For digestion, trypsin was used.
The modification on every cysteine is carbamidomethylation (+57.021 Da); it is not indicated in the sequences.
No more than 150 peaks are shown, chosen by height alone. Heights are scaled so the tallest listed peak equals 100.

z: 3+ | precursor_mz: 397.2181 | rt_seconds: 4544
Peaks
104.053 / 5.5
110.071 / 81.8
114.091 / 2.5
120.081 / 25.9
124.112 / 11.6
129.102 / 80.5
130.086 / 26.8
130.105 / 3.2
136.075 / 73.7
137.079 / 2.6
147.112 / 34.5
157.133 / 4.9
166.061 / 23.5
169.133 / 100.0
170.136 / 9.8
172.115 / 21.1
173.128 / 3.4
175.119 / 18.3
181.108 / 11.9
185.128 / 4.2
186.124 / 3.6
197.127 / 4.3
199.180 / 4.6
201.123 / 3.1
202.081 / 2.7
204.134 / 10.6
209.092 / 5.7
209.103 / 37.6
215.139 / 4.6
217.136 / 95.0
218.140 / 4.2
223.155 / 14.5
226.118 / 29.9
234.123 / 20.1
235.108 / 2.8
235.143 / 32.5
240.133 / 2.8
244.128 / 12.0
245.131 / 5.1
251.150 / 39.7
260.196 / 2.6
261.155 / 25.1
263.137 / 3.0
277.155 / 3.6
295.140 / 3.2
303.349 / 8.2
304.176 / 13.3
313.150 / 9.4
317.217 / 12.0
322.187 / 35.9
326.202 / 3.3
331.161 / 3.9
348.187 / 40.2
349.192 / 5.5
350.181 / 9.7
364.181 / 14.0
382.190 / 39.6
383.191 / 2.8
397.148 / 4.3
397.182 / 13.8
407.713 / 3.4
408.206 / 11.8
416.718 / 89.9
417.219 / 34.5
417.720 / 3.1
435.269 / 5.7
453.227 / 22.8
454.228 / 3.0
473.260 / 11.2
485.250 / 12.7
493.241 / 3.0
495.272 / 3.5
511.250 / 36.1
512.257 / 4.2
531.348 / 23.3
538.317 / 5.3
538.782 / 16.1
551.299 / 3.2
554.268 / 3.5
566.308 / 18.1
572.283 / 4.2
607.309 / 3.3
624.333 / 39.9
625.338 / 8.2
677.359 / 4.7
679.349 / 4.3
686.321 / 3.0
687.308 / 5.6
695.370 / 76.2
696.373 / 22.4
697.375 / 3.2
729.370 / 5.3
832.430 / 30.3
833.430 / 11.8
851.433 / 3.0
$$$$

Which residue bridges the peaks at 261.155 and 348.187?
The gap is 87.032, which matches serine (S), residue mass 87.032.

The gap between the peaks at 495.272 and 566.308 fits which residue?
Gap of 71.036 observed, consistent with residue mass 71.037 for alanine (A).

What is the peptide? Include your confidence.
LMIHALYSNK
Confidence: secure, 99%

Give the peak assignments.
Imm-M = 104.05, Imm-H = 110.07, y1-H2O = 129.10, y1-NH3 = 130.09, y1-H2O isotope = 130.11, Imm-Y = 136.08, Imm-Y isotope = 137.08, y1 = 147.11, internal AL-CO = 157.13, internal HA-CO = 181.11, internal AL = 185.13, internal SN = 202.08, internal HA = 209.10, a2 = 217.14, a2 isotope = 218.14, internal IH-CO = 223.16, y2-NH3 = 244.13, internal MI = 245.13, internal IH = 251.15, y2 = 261.16, internal LY = 277.16, internal IHA = 322.19, y3-NH3 = 331.16, y3 = 348.19, y3 isotope = 349.19, internal MIH = 382.19, internal MIH isotope = 383.19, y7-H2O²⁺ = 407.71, y7-NH3²⁺ = 408.21, y7²⁺ = 416.72, y7²⁺ isotope = 417.22, y7²⁺ 2nd isotope = 417.72, internal IHAL = 435.27, internal MIHA = 453.23, internal MIHA isotope = 454.23, y8²⁺ = 473.26, internal HALY = 485.25, y4-H2O = 493.24, b4 = 495.27, y4 = 511.25, y4 isotope = 512.26, a5 = 538.32, y9²⁺ = 538.78, b5 = 566.31, y5-NH3 = 607.31, y5 = 624.33, y5 isotope = 625.34, y6-H2O = 677.36, y6 = 695.37, y6 isotope = 696.37, y6 2nd isotope = 697.38, y7 = 832.43, y7 isotope = 833.43

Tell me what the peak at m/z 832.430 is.
The peak at m/z 832.430 comes from y7, that is, the last 7 residues (HALYSNK), charge 1+.

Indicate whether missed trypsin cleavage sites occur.
It has none.

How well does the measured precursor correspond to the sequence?
Compared with the calculated m/z (397.2181), the error amounts to 0.0 ppm.